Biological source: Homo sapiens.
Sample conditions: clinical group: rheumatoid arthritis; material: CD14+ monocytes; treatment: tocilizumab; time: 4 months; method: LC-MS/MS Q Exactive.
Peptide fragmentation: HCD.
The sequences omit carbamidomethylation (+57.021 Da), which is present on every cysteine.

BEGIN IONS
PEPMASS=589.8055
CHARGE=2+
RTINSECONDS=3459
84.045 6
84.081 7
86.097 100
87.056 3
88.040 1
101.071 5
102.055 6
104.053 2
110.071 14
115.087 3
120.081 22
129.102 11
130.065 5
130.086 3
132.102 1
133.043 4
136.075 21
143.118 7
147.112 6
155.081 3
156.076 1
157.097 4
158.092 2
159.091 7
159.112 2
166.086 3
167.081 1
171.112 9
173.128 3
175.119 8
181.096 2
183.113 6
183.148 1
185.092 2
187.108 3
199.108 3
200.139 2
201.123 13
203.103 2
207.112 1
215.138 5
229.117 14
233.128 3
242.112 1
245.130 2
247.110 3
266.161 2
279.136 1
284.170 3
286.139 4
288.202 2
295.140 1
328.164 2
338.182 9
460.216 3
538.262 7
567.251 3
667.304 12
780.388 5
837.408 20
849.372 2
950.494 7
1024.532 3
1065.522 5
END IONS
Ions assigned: 175.119 = y1+, 338.182 = y2+, 538.262 = y4+, 667.304 = y5+, 780.388 = y6+, 837.408 = y7+, 950.494 = y8+, 1065.522 = y9+, 229.117 = b2+, 158.092 = y1-NH3+, 201.123 = a2+, 143.118 = internal LG-CO, 171.112 = internal LG, 286.139 = internal DLG, 84.045 = imm. E-H2O, 86.097 = imm. L/I, 88.040 = imm. D, 102.055 = imm. E, 136.075 = imm. Y
Top candidate: LDLGLEAEYR
Match confidence: very high
Mods: none
Error: -1.2 ppm
Matched intensity: 60%
Source protein: Xaa-Pro aminopeptidase 1 (XPNPEP1, Q9NQW7)
Organism: Homo sapiens
Precursor neutral mass: 1177.596 Da